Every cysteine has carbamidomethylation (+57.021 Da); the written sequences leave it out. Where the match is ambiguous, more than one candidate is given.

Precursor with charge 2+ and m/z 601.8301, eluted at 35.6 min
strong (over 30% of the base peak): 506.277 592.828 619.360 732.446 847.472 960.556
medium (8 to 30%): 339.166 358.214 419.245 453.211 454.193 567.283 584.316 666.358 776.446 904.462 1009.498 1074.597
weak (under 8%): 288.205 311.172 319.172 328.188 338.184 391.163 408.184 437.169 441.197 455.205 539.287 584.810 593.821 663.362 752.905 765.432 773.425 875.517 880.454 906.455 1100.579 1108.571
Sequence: QNLDLLSMLR, probability 99%
PTMs: none; Chemical formula: C51H91N15O16S; Calculated mass: 1201.6489 Da; Error: -2.7 ppm; Intensity explained: 71%; Organism: Myxococcus xanthus; Observed mass: 1201.646 Da; Residues whose order the peaks leave open: L9-R10
Ions assigned: 288.205 is y2; 338.184 is b3-H2O; 339.166 is b3-NH3; 358.214 is y6-NH3 2+; 419.245 is y3; 453.211 is b4-H2O; 454.193 is b4-NH3; 506.277 is y4; 567.283 is b5-NH3; 592.828 is parent-H2O 2+; 619.360 is y5; 732.446 is y6; 847.472 is y7; 960.556 is y8; 1074.597 is y9

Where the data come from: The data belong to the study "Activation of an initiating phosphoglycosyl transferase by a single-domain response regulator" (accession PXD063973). The specimen is from Myxococcus xanthus DK 1622. The enzyme used for digestion was trypsin. Acquired on Orbitrap Exploris 480 with HCD.